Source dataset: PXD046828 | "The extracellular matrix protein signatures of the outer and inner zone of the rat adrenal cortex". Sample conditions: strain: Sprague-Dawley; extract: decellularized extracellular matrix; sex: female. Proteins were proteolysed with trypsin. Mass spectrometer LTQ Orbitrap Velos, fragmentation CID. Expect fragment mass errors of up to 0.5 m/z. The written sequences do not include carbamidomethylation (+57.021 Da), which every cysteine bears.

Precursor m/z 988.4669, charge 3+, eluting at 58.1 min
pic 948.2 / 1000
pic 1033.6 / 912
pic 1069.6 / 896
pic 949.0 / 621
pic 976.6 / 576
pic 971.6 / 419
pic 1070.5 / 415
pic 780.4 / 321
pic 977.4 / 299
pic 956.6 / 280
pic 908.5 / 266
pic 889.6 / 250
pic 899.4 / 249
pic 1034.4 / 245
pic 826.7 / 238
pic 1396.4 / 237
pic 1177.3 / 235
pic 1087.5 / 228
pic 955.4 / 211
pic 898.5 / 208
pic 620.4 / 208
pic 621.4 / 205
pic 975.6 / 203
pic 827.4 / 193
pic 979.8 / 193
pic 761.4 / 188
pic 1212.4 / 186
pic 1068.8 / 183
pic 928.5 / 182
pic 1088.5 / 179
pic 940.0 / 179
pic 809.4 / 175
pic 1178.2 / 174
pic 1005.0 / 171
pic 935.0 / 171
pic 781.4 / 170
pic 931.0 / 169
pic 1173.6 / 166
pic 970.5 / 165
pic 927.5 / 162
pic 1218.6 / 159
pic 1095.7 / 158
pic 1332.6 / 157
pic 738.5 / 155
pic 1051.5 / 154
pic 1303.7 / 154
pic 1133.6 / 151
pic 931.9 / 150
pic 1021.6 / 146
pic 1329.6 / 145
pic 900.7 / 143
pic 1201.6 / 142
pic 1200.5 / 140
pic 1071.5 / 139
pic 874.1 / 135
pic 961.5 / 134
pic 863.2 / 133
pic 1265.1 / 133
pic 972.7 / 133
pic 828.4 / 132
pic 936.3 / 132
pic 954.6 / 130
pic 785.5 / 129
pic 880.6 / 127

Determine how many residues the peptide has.
Residues: 28.

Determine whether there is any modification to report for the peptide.
Yes, the following: oxidation on M22.

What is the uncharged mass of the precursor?
2962.379 Da. Working: subtract the proton mass 1.00728 from the m/z, then multiply by 3.

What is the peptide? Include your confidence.
VVLEVASEAGGGPPASNVELCM(+15.99)CPANYR
Confidence: 99%
Also possible: -

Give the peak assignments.
- y16(2+), 948.2
- y19(2+), 1033.6
- b12, 1069.6
- y17(2+), 976.6
- b12 isotope, 1070.5
- y6, 780.4
- y15(2+), 899.4
- y22(2+), 1177.3
- y8, 1087.5
- b10, 955.4
- b9, 898.5
- y5, 620.4
- b8, 827.4
- y8 isotope, 1088.5
- y18(2+), 1005.0
- y6 isotope, 781.4
- y7, 927.5
- b12-H2O, 1051.5
- y21(2+), 1133.6
- y10, 1329.6
- y9, 1200.5
- b8 isotope, 828.4
- b9-H2O, 880.6

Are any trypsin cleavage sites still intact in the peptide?
None were missed.

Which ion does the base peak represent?
Identity of m/z 948.2: y16(2+) - the last 16 residues (PPASNVELCMCPANYR), charge 2+.